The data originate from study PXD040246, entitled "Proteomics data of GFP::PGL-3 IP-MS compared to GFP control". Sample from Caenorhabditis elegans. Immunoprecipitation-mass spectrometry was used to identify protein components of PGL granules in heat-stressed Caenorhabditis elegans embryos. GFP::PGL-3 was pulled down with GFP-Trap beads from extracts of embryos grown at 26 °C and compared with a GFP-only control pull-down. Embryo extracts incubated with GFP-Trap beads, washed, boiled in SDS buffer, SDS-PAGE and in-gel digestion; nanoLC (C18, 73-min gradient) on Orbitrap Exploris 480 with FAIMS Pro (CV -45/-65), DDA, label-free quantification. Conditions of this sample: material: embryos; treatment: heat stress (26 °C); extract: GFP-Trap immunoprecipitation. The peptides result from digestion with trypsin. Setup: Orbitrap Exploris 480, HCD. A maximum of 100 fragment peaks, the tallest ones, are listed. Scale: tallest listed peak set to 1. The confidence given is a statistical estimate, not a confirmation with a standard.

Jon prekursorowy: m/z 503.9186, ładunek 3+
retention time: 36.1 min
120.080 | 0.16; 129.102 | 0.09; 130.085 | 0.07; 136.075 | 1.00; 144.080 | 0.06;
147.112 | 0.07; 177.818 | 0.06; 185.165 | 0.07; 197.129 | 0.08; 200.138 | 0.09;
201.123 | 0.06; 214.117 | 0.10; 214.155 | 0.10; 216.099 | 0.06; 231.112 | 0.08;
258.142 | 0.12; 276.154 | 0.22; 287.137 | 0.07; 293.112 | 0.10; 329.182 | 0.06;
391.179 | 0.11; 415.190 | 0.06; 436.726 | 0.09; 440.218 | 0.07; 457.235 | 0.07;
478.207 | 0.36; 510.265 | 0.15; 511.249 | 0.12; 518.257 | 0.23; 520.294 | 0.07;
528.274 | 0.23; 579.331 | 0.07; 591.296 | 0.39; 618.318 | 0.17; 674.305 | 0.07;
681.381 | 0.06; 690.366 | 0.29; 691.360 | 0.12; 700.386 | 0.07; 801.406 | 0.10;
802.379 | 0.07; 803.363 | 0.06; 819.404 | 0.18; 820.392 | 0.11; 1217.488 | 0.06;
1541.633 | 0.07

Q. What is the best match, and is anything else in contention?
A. QISQAYEVLSDEK
How sure: 99%

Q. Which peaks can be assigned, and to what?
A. y(1) at 147.112 | y(2) at 276.154 | y(3) at 391.179 | y(4) at 478.207 | y(5) at 591.296 | y(6) at 690.366 | y(7) at 819.404 | b(3) at 329.182 | b(4) at 457.235 | b(5) at 528.274 | b(7) at 820.392 | y(1)-H2O at 129.102 | y(1)-NH3 at 130.085 | y(2)-H2O at 258.142 | y(7)-H2O at 801.406 | y(9)-H2O++ at 518.257 | b(4)-NH3 at 440.218 | b(5)-H2O at 510.265 | b(5)-NH3 at 511.249 | b(6)-NH3 at 674.305 | b(7)-H2O at 802.379 | b(7)-NH3 at 803.363 | a(2) at 214.155 | int IS at 201.123 | int YE at 293.112 | Y immonium at 136.075

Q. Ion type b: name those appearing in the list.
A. b3, b4, b5 and b7.